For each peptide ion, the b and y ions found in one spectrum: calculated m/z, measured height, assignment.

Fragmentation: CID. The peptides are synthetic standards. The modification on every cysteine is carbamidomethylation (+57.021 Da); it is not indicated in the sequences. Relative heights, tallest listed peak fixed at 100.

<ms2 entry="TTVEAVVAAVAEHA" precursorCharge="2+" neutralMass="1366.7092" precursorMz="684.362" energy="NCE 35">
<mz>203.103 227.114 302.171 356.156 384.206 427.194 431.214 433.740 469.259 502.251 526.262 533.780 583.314 597.299 601.319 639.838 668.336 700.388 767.405 771.425 842.462 866.473 937.510 941.530 1012.567 1066.553 1141.610 1165.621 1266.669 1278.669</mz>
<intensity>0.9 5.3 1.6 8.1 0.6 44.4 4.2 0.2 1.0 7.5 39.1 3.4 26.8 49.2 18.4 100.0 40.8 11.1 43.7 24.5 25.6 19.8 12.5 36.9 13.6 11.3 5.0 8.5 0.1 0.1</intensity>
<assignment>"b2" "y2" "b3" "y3" "y8++" "y4" "b4" "y9++" "y10++" "b5" "y5" "y11++" "y12++" "y6" "b6" "b13++" "y7" "b7" "y8" "b8" "b9" "y9" "y10" "b10" "b11" "y11" "b12" "y12" "y13" "b13"</assignment>
</ms2>

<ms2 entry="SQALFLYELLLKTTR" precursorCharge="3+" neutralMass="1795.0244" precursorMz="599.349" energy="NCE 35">
<mz>175.119 189.111 216.098 253.158 276.167 287.135 309.700 366.242 377.214 400.219 422.784 487.306 505.309 547.287 568.837 618.393 625.379 660.372 698.914 731.477 755.456 790.974 811.464 823.435 844.561 855.003 952.477 973.604 1065.562 1136.667 1178.646 1291.730 1396.820</mz>
<intensity>0.1 0.1 7.3 0.2 0.1 5.9 0.4 0.6 0.7 2.5 0.8 0.9 0.6 1.4 7.3 0.5 9.3 0.7 17.6 0.2 27.8 100.0 0.1 0.2 0.1 0.3 0.2 0.1 0.2 0.1 0.1 0.1 0.1</intensity>
<assignment>"y1" "y3++" "b2" "y4++" "y2" "b3" "y5++" "y6++" "y3" "b4" "y7++" "y8++" "y4" "b5" "y9++" "y5" "y10++" "b6" "y11++" "y6" "y12++" "y13++" "b14++" "b7" "y7" "y14++" "b8" "y8" "b9" "y9" "b10" "b11" "y11"</assignment>
</ms2>

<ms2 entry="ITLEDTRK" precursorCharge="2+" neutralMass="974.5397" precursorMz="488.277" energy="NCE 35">
<mz>147.113 215.139 260.148 303.214 324.669 328.223 381.211 404.262 415.224 431.735 457.266 519.289 572.293 648.331 673.340 761.415 829.441 862.463</mz>
<intensity>1.0 23.5 0.7 1.6 2.3 1.7 93.1 36.5 2.3 100.0 7.3 35.7 9.9 55.0 0.4 87.7 8.6 16.7</intensity>
<assignment>"y1" "b2" "y4++" "y2" "y5++" "b3" "y6++" "y3" "b7++" "y7++" "b4" "y4" "b5" "y5" "b6" "y6" "b7" "y7"</assignment>
</ms2>

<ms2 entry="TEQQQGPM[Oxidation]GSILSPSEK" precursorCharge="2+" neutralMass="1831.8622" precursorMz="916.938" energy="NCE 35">
<mz>276.155 359.156 363.187 460.240 487.215 547.272 581.295 609.805 615.273 660.356 672.295 737.864 769.348 773.440 801.893 860.472 866.415 917.494 973.404 1060.436 1064.529 1161.582 1173.521 1218.604 1286.604 1346.662 1373.637 1470.689 1474.721 1557.721 1602.779 1686.764</mz>
<intensity>1.3 5.0 5.3 86.7 7.1 84.5 0.9 0.8 20.3 35.1 8.2 11.7 0.8 13.9 44.1 7.3 2.3 0.2 2.8 6.4 2.5 34.2 14.2 100.0 59.9 25.3 61.4 1.2 7.7 1.9 0.5 5.7</intensity>
<assignment>"y2" "b3" "y3" "y4" "b4" "y5" "y11++" "y12++" "b5" "y6" "b6" "y14++" "b7" "y7" "y15++" "y8" "y16++" "y9" "b9" "b10" "y10" "y11" "b11" "y12" "b12" "y13" "b13" "b14" "y14" "b15" "y15" "b16"</assignment>
</ms2>

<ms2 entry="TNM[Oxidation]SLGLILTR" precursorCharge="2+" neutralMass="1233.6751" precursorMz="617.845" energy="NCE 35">
<mz>175.119 216.098 276.167 308.213 363.133 389.251 393.266 450.165 502.335 510.300 563.249 567.321 672.440 733.355 785.524 846.439 872.556 959.523 1019.592 1060.571 1133.635</mz>
<intensity>0.8 7.6 15.9 0.2 6.9 47.0 0.1 4.5 43.0 25.3 19.8 11.4 100.0 10.5 20.0 13.4 40.0 7.4 24.8 2.8 0.2</intensity>
<assignment>"y1" "b2" "y2" "y5++" "b3" "y3" "y7++" "b4" "y4" "y9++" "b5" "y10++" "y6" "b7" "y7" "b8" "y8" "b9" "y9" "b10" "y10"</assignment>
</ms2>

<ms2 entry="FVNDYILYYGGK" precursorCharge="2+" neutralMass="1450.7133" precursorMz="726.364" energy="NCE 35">
<mz>204.134 247.144 261.156 361.187 407.229 424.219 476.214 587.282 603.295 639.277 652.830 700.366 752.361 813.451 865.445 976.514 1028.509 1091.541 1191.572 1205.584 1248.594 1304.652 1305.615</mz>
<intensity>0.2 13.1 11.1 6.6 0.5 35.3 16.8 64.1 6.3 25.5 3.8 74.0 23.4 64.2 27.2 31.3 20.0 22.4 11.8 100.0 2.9 2.1 2.1</intensity>
<assignment>"y2" "b2" "y3" "b3" "y7++" "y4" "b4" "y5" "y10++" "b5" "y11++" "y6" "b6" "y7" "b7" "y8" "b8" "y9" "b9" "y10" "b10" "y11" "b11"</assignment>
</ms2>